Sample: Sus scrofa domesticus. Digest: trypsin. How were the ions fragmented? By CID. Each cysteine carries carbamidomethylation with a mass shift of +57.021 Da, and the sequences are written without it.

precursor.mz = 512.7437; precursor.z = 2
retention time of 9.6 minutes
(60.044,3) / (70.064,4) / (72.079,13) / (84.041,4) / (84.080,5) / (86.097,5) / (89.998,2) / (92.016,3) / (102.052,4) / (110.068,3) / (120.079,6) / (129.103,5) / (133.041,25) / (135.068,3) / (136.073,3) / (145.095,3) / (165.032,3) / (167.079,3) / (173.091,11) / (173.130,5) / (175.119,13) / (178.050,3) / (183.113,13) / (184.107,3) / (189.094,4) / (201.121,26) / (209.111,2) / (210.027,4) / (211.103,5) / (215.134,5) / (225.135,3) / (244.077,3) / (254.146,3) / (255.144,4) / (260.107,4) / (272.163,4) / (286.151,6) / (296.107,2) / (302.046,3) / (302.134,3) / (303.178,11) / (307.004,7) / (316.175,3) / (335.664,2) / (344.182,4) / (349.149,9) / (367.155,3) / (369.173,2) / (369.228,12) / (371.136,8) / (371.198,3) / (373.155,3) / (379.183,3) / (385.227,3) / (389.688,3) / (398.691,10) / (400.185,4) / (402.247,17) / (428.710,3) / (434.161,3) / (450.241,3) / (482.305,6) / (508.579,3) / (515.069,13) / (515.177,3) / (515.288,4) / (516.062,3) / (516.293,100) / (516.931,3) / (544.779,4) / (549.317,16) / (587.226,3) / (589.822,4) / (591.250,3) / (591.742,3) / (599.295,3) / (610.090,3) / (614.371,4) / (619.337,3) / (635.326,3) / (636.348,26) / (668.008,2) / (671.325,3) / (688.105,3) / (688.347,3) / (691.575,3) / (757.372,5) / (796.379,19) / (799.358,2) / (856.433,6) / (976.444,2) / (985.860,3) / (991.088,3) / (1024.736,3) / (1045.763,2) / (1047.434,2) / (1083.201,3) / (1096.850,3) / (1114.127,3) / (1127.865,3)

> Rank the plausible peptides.
#1 EVCSFVQR	99%

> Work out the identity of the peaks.
y1	175.119
y2	303.178
y3	402.247
y4	549.317
y5	636.348
y6	796.379
y6++	398.691
y2-NH3	286.151
y6-H2O++	389.688
b3-H2O	371.136
a2	201.121
S immonium	60.044
V immonium	72.079
F immonium	120.079

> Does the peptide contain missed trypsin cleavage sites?
Zero missed sites.